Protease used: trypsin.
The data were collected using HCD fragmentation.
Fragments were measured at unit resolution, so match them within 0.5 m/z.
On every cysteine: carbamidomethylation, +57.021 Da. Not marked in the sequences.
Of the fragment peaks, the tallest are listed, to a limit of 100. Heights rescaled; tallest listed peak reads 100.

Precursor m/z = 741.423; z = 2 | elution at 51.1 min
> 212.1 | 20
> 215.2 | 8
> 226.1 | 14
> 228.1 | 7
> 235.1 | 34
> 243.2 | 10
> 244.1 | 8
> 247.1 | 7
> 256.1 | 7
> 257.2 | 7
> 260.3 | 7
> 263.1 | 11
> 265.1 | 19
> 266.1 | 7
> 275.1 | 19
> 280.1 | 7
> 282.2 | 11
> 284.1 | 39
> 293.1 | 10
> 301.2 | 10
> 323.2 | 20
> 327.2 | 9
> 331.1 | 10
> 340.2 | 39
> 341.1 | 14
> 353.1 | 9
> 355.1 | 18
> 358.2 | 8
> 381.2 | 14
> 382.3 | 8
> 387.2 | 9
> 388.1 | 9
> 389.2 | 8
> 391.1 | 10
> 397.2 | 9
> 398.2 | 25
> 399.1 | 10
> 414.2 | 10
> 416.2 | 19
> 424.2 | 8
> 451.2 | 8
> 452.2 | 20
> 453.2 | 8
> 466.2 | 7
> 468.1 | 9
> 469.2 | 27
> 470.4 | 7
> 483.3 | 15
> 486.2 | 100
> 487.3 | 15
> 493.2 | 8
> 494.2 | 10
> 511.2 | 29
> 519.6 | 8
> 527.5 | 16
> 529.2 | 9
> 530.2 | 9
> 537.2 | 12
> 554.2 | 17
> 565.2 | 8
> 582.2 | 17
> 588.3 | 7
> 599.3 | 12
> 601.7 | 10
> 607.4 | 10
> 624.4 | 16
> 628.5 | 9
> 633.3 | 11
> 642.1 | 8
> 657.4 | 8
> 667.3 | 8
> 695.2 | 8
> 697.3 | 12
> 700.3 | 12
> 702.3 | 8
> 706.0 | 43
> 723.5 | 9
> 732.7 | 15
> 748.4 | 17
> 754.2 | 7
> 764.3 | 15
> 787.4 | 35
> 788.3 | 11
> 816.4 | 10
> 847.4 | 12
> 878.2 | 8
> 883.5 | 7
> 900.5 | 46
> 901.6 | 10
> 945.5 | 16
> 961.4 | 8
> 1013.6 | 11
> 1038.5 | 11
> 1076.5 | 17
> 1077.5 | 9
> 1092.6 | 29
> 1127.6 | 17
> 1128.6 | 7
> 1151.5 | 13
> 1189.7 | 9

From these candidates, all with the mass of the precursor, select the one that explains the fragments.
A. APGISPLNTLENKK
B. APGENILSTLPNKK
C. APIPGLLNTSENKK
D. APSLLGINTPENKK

B
Ion types: b and y; matched: 9 for A, 19 for B, 5 for C and 6 for D.

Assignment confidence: very strong
Peak assignments: b3 at 226.1; y2 at 275.1; a4 at 327.2; b4 at 355.1; y3 at 389.2; b5-H2O at 451.2; b5-NH3 at 452.2; b5-NH3 isotope at 453.2; b5 or y4-NH3 at 469.2; y4 at 486.2; y4 isotope at 487.3; a6 at 554.2; b6-NH3 at 565.2; b6 at 582.2; y5 at 599.3; y12++ at 657.4; b7 at 695.2; y6 at 700.3; y13++ at 706.0; y7 at 787.4; y7 isotope at 788.3; y8 at 900.5; y8 isotope at 901.6; y9 at 1013.6; b11-NH3 at 1076.5; b11-NH3 isotope at 1077.5; y10 at 1127.6; y10 isotope at 1128.6; b12-H2O at 1189.7